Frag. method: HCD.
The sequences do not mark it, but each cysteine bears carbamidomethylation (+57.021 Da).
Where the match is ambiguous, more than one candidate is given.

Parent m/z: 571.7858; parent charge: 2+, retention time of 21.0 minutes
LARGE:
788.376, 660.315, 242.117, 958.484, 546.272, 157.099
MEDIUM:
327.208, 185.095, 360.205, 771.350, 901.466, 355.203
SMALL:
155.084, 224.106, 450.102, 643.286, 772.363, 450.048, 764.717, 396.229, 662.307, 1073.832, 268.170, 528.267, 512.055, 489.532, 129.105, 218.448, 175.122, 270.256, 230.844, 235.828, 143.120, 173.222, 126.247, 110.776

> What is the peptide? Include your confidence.
SPGLQNGEGQR [almost certain, 99%]

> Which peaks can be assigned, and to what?
int(PG) = 155.08 | a2 = 157.10 | y1 = 175.12 | b2 = 185.10 | b3-H2O = 224.11 | b3 = 242.12 | int(PGL) = 268.17 | a4 = 327.21 | b4 = 355.20 | y3 = 360.21 | int(PGLQ) = 396.23 | y10 2+ = 528.27 | y5 = 546.27 | y6-NH3 = 643.29 | y6 = 660.32 | y7-NH3 = 771.35 | y7 = 788.38 | y8 = 901.47 | y9 = 958.48

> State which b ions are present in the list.
b2, b3 and b4.

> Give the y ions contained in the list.
y1, y3, y5, y6, y7, y8, y9 and y10.

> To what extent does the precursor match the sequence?
Referenced to the computed m/z of 571.7811, the error is +8.3 ppm.